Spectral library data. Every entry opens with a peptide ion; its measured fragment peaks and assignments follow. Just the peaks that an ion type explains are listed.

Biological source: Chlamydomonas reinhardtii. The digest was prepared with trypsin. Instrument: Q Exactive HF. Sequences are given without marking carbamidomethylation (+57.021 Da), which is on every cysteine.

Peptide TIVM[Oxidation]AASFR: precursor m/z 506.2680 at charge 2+
120.081;0.02 imm F,158.092;0.01 y1-NH3,175.119;0.06 y1,187.144;0.22 a2,215.139;0.09 b2,
305.160;0.01 y2-NH3,314.204;0.02 b3,317.668;0.03 y6-CH4SO++,318.146;0.01 int. VM[Oxidation]A,341.149;0.01 y6-NH3++,
349.669;0.02 y6++,389.182;0.01 int. VM[Oxidation]AA,392.192;0.02 y3-NH3,399.202;0.01 y7++,409.222;0.03 y3,
480.257;0.11 y4,551.292;0.43 y5,634.329;0.46 y6-CH4SO,690.355;0.04 b7,698.326;0.30 y6,
733.397;1.00 y7-CH4SO,797.393;0.38 y7
Assignment confidence: 99%

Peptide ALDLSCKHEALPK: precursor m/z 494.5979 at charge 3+
110.072;0.06 imm H,129.102;0.25 y1-H2O,130.087;0.03 y1-NH3,147.113;0.09 y1,157.134;0.32 a2,
185.128;0.12 b2,226.155;0.09 y2-H2O,244.166;0.51 y2,282.181;0.03 int. ALP,300.157;0.06 b3,
451.232;0.14 int. HEAL,466.239;0.05 int. KHEA,491.763;0.06 y8++,527.752;0.08 b9++,535.277;0.37 y9++,
557.327;0.13 y5,694.390;0.37 y6,1054.497;1.00 b9,1069.545;0.32 y9,1182.630;0.22 y10,
1297.656;0.54 y11
Assignment confidence: 99%